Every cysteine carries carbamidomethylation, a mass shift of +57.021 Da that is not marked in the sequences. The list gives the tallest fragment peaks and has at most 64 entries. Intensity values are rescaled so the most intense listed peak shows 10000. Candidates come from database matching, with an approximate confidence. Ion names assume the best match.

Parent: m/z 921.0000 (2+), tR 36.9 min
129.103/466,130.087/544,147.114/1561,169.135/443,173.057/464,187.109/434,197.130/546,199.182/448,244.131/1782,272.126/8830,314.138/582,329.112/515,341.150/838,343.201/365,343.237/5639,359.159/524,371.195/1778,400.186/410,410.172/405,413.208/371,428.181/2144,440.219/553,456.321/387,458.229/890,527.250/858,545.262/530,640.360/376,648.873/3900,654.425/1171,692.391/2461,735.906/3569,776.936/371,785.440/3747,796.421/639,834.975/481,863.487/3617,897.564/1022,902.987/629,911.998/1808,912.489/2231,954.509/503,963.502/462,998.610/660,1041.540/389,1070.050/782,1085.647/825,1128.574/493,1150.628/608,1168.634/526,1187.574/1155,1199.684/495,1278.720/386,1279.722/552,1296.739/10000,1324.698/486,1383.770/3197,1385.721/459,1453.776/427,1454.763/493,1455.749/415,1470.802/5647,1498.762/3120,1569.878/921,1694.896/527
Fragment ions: 147.114 = y1; 343.237 = y3; 456.321 = y4; 654.425 = y6; 897.564 = y8; 998.610 = y9; 1085.647 = y10; 1199.684 = y11; 1296.739 = y12; 648.873 = y12++; 1383.770 = y13; 692.391 = y13++; 1470.802 = y14; 735.906 = y14++; 1569.878 = y15; 785.440 = y15++; 834.975 = y16++; 863.487 = y17++; 173.057 = b2; 272.126 = b3; 371.195 = b4; 458.229 = b5; 545.262 = b6; 1187.574 = b12; 1498.762 = b15; 1694.896 = b17; 129.103 = y1-H2O; 130.087 = y1-NH3; 1278.720 = y12-H2O; 1279.722 = y12-NH3; 640.360 = y12-NH3++; 1453.776 = y14-NH3; 440.219 = b5-H2O; 527.250 = b6-H2O; 244.131 = a3; 343.201 = a4; 911.998 = precursor-H2O++; 912.489 = precursor-NH3++; 169.135 = internal PV-CO; 187.109 = internal VS; 197.130 = internal PV; 400.186 = internal PNST
Proposed sequence: N[+0.9840]GVVSSPNSTSRPTLPVK
Match confidence: 99%
Chemical formula: C78H133N23O28 | Monoisotopic mass: 1839.9690 Da | Precursor mass error: +8.9 ppm | Protein match: SUZ RNA-binding domain-containing (SZRD1, Q7Z422) | Taxon: Homo sapiens | Precursor neutral mass: 1839.985 Da

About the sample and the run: Taxon: Homo sapiens. Which fragmentation method? HCD.